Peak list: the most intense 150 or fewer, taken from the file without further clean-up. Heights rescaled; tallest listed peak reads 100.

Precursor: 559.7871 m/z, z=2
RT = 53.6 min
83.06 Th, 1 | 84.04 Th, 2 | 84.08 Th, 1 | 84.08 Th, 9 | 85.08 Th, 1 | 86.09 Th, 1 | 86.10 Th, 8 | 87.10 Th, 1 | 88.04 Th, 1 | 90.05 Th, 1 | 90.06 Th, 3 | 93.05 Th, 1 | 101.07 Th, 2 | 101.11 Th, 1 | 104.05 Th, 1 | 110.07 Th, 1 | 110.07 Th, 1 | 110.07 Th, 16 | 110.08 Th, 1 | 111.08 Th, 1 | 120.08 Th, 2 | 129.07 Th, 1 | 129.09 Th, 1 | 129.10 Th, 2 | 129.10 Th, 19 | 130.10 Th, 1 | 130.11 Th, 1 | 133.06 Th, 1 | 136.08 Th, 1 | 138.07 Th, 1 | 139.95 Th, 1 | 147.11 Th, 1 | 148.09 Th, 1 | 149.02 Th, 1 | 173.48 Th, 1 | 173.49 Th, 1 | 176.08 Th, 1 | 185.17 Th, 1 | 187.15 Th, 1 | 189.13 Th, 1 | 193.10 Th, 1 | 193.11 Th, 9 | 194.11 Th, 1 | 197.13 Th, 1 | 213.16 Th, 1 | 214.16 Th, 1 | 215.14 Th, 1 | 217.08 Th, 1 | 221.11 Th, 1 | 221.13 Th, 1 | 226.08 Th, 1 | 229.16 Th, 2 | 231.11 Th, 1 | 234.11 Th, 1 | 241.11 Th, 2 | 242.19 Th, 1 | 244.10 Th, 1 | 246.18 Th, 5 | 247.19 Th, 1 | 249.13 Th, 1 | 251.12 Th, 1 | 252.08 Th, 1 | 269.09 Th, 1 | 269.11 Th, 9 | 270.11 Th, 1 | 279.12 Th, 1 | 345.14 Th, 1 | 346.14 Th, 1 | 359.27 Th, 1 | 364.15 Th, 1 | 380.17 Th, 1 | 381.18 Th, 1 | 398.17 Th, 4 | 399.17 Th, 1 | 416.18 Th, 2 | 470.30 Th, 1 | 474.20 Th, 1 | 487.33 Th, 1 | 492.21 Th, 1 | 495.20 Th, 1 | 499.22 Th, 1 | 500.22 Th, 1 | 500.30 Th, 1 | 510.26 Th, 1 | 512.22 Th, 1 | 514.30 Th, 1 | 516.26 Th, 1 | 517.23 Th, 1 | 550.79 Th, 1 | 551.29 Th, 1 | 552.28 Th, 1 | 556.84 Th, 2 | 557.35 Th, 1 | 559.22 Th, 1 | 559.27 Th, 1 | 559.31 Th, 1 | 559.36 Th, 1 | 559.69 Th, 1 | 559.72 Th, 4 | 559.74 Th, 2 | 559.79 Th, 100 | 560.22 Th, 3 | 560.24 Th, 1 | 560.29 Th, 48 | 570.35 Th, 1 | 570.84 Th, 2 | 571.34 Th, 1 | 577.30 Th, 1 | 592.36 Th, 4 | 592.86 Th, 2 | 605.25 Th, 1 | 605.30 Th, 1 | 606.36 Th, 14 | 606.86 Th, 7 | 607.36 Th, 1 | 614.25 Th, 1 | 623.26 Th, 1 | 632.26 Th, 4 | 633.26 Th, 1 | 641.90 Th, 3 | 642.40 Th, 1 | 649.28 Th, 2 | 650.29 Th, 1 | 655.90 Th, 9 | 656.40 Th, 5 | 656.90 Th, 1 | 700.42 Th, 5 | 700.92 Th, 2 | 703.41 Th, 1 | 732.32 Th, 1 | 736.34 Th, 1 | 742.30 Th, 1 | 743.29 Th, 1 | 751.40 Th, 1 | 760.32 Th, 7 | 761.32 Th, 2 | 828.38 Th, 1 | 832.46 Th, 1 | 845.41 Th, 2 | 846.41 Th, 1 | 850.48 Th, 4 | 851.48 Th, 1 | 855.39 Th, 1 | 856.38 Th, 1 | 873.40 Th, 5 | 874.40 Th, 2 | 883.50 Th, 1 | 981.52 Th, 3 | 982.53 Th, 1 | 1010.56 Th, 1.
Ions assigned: immonium Q-NH3 at 84.04, immonium K-NH3 at 84.08, immonium K-NH3 M+1 at 85.08, immonium L/I at 86.10, immonium L/I M+1 at 87.10, immonium D at 88.04, immonium Q at 101.07, immonium K at 101.11, immonium M at 104.05, immonium H at 110.07, immonium H M+1 at 111.08, immonium F at 120.08, y2-NH3 at 229.16, a2 at 241.11, y2 at 246.18, y2 M+1 at 247.19, b2 at 269.11, b2 M+1 at 270.11, TDQ internal at 345.14, FTD-H2O internal at 346.14, y3 at 359.27, FTD internal at 364.15, MFT internal at 380.17, b3-H2O at 398.17, b3-H2O M+1 at 399.17, b3 at 416.18, y4-NH3 at 470.30, y4 at 487.33, FTDQ internal at 492.21, MFTD internal at 495.20, b4-H2O at 499.22, b4-H2O M+1 at 500.22, b4 at 517.23, precursor-H2O(2+) at 550.79, precursor-H2O(2+) M+1 at 551.29, precursor(2+) at 559.79, precursor(2+) M+1 at 560.29, b5-H2O at 614.25, b5 at 632.26, b5 M+1 at 633.26, y6 at 703.41, a6 at 732.32, b6-H2O at 742.30, b6-NH3 at 743.29, b6 at 760.32, b6 M+1 at 761.32, y7-H2O at 832.46, a7 at 845.41, a7 M+1 at 846.41, y7 at 850.48, y7 M+1 at 851.48, b7-H2O at 855.39, b7-NH3 at 856.38, b7 at 873.40, b7 M+1 at 874.40, y8 at 981.52, y8 M+1 at 982.53
Candidates, best first:
* HMFTDQIKV - 99%
Formula: C50H79N13O14S; Theoretical neutral mass: 1117.5590 Da; Precursor mass error: +0.6 ppm; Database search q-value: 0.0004; Stretches of unproven order: K8-V9

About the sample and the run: The sample originates from Homo sapiens. Experimental condition: run type: fraction series; strain: SK-N-MC expressing HLA-A*02:01; material: cells; health: Ewing sarcoma; treatment: interferon gamma; dose: 100 IU/mL; time: 24 h; extract: HLA class I peptides (bb7.2 immunoprecipitation); fraction: 10. Note that the peptides were measured with no protease digestion. Data were collected with HCD fragmentation on Orbitrap Fusion.